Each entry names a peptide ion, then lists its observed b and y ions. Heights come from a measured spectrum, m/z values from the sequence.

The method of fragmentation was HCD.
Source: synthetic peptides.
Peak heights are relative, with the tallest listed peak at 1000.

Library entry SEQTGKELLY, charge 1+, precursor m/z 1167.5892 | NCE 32
217.082 : 170 <b2>
345.140 : 220 <b3>
446.188 : 280 <b4>
503.210 : 120 <b5>
631.305 : 210 <b6>
722.408 : 140 <y6>
760.347 : 1000 <b7>
873.431 : 690 <b8>
986.515 : 400 <b9>

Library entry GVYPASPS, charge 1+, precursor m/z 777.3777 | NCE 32
157.097 : 50 <b2>
203.103 : 650 <y2>
290.135 : 610 <y3>
320.160 : 170 <b3>
417.213 : 100 <b4>
458.225 : 1000 <y5>
488.250 : 50 <b5>
575.282 : 200 <b6>
621.288 : 250 <y6>

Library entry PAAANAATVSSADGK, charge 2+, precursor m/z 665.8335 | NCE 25
147.113 : 60 <y1>
169.097 : 580 <b2>
204.134 : 620 <y2>
240.134 : 670 <b3>
311.171 : 630 <b4>
319.161 : 430 <y3>
390.198 : 120 <y4>
425.214 : 230 <b5>
477.230 : 150 <y5>
496.251 : 350 <b6>
564.262 : 490 <y6>
567.289 : 230 <b7>
581.789 : 20 <y13++>
617.307 : 50 <y14++>
663.331 : 320 <y7>
668.336 : 130 <b8>
764.378 : 630 <y8>
767.405 : 120 <b9>
835.416 : 1000 <y9>
854.437 : 60 <b10>
906.453 : 600 <y10>
941.469 : 20 <b11>
1012.506 : 30 <b12>
1020.496 : 810 <y11>
1091.533 : 470 <y12>
1127.533 : 430 <b13>
1162.570 : 760 <y13>
1233.607 : 220 <y14>

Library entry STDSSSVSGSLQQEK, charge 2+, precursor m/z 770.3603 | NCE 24
147.113 : 60 <y1>
189.087 : 70 <b2>
276.155 : 70 <y2>
304.114 : 100 <b3>
391.146 : 130 <b4>
404.214 : 100 <y3>
478.178 : 50 <b5>
532.273 : 120 <y4>
565.210 : 50 <b6>
618.807 : 20 <y12++>
645.357 : 90 <y5>
664.278 : 90 <b7>
676.320 : 20 <y13++>
726.844 : 20 <y14++>
732.389 : 80 <y6>
751.310 : 50 <b8>
789.410 : 370 <y7>
808.332 : 20 <b9>
876.442 : 1000 <y8>
975.511 : 240 <y9>
1062.543 : 310 <y10>
1136.507 : 40 <b12>
1149.575 : 160 <y11>
1236.607 : 100 <y12>
1264.565 : 20 <b13>
1351.634 : 70 <y13>
1393.608 : 20 <b14>

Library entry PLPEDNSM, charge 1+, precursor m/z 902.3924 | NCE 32
211.144 : 130 <b2>
237.090 : 50 <y2>
351.133 : 30 <y3>
437.239 : 40 <b4>
466.160 : 70 <y4>
552.266 : 80 <b5>
692.256 : 1000 <y6>
805.340 : 90 <y7>

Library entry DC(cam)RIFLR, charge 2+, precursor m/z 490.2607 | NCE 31
175.119 : 100 <y1>
276.065 : 20 <b2>
288.203 : 10 <y2>
352.732 : 10 <y5++>
432.166 : 20 <b3>
432.747 : 1000 <y6++>
435.271 : 40 <y3>
545.250 : 10 <b4>
548.355 : 50 <y4>
692.318 : 40 <b5>
805.403 : 40 <b6>

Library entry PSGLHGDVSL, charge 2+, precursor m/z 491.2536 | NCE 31
110.071 : 110 <H immonium>
132.102 : 390 <y1>
185.092 : 90 <b2>
219.134 : 590 <y2>
242.114 : 40 <b3>
246.632 : 40 <b5++>
275.143 : 20 <b6++>
318.202 : 20 <y3>
332.656 : 1000 <b7++>
355.198 : 50 <b4>
382.190 : 220 <b8++>
425.706 : 160 <b9++>
492.257 : 180 <b5>
549.278 : 80 <b6>
627.310 : 100 <y6>
664.305 : 560 <b7>
763.373 : 370 <b8>
797.415 : 60 <y8>
850.405 : 180 <b9>
884.447 : 210 <y9>

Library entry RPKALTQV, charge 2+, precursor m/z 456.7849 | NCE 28
118.086 : 203 <y1>
246.145 : 418 <y2>
254.161 : 430 <b2>
334.216 : 190 <b6++>
347.193 : 203 <y3>
382.256 : 76 <b3>
398.245 : 886 <b7++>
453.293 : 240 <b4>
566.377 : 1000 <b5>
667.425 : 899 <b6>
756.461 : 76 <y7>
795.484 : 443 <b7>